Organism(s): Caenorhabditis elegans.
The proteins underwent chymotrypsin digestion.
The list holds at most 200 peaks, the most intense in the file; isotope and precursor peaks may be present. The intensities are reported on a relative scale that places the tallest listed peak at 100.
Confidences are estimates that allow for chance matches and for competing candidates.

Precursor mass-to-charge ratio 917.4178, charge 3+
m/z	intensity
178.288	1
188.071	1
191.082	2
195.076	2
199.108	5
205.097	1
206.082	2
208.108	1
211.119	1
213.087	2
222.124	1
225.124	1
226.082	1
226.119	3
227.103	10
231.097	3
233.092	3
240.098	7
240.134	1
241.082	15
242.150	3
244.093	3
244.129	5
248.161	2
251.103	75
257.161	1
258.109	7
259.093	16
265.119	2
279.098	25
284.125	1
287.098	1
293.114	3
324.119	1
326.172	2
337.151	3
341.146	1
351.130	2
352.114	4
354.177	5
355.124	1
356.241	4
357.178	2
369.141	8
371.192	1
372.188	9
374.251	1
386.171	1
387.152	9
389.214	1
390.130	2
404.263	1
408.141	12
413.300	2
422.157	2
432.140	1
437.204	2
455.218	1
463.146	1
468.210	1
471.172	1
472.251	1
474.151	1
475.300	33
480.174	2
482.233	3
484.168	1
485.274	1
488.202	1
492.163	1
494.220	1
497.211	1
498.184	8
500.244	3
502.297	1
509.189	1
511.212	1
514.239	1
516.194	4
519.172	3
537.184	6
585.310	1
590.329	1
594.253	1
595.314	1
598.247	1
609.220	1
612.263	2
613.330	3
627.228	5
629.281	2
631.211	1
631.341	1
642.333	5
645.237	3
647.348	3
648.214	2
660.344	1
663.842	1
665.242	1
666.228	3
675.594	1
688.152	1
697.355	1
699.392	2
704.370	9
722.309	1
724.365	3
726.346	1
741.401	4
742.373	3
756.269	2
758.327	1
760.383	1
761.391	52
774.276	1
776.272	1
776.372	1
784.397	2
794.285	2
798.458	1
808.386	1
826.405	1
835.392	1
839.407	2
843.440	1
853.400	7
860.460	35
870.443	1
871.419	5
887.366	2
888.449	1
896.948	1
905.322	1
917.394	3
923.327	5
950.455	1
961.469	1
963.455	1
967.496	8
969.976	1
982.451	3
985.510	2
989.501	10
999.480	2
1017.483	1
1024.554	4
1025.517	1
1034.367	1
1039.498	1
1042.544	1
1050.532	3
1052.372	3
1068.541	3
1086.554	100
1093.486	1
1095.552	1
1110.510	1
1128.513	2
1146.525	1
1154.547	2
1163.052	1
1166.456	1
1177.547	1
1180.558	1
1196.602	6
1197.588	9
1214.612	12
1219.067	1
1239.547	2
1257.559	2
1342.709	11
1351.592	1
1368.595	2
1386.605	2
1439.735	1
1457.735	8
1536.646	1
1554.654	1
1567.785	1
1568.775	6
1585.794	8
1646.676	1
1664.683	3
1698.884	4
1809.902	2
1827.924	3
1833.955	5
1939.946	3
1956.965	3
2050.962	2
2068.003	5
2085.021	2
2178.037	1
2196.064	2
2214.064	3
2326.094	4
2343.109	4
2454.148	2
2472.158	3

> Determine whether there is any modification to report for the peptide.
No modification to report.

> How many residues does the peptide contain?
Number of residues: 24.

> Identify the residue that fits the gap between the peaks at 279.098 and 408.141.
A residue mass of 129.043, that of glutamate (E), matches the observed gap of 129.043.

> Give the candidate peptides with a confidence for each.
DYEEEQEEIQDKQPEVGGGDARKT
Assignment confidence: confident, 99%

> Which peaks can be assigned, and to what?
- 199.108: int PE-28
- 226.119: int QP
- 227.103: int PE
- 231.097: int EE-28
- 240.098: int EQ-18
- 241.082: int EE-18
- 242.150: int IQ
- 244.093: int QD
- 244.129: int DK
- 248.161: y2
- 251.103: a2
- 257.161: int KQ
- 258.109: int EQ
- 259.093: int EE
- 265.119: int YE-28
- 279.098: b2
- 287.098: int GGGD
- 293.114: int YE
- 326.172: int PEV
- 356.241: int ARK
- 357.178: int IQD
- 369.141: int EEQ-18
- 371.192: int EIQ
- 372.188: int QDK
- 387.152: int EEQ
- 390.130: b3-18
- 404.263: y3
- 408.141: b3
- 422.157: int YEE
- 475.300: y4
- 485.274: int IQDK
- 500.244: int QDKQ
- 509.189: a4
- 516.194: int EEEQ
- 519.172: b4-18
- 537.184: b4
- 590.329: y5
- 647.348: y6
- 648.214: b5-18
- 666.228: b5
- 704.370: y7
- 761.391: y8
- 776.272: b6-18
- 784.397: y15-18^2
- 794.285: b6
- 843.440: y9-17
- 860.460: y9
- 905.322: b7-18
- 923.327: b7
- 969.976: y18-18^2
- 989.501: y10
- 1034.367: b8-18
- 1052.372: b8
- 1068.541: y11-18
- 1086.554: y11
- 1163.052: y21-18^2
- 1196.602: y12-18
- 1197.588: y12-17
- 1214.612: y12
- 1342.709: y13
- 1439.735: y14-18
- 1457.735: y14
- 1536.646: b12
- 1567.785: y15-18
- 1568.775: y15-17
- 1585.794: y15
- 1646.676: b13-18
- 1664.683: b13
- 1698.884: y16
- 1809.902: y17-18
- 1827.924: y17
- 1939.946: y18-17
- 1956.965: y18
- 2068.003: y19-17
- 2085.021: y19
- 2196.064: y20-18
- 2214.064: y20
- 2326.094: y21-17
- 2343.109: y21
- 2454.148: y22-18
- 2472.158: y22

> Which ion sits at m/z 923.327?
mz=923.327; ion=b7; description=the first 7 residues (DYEEEQE), charge 1+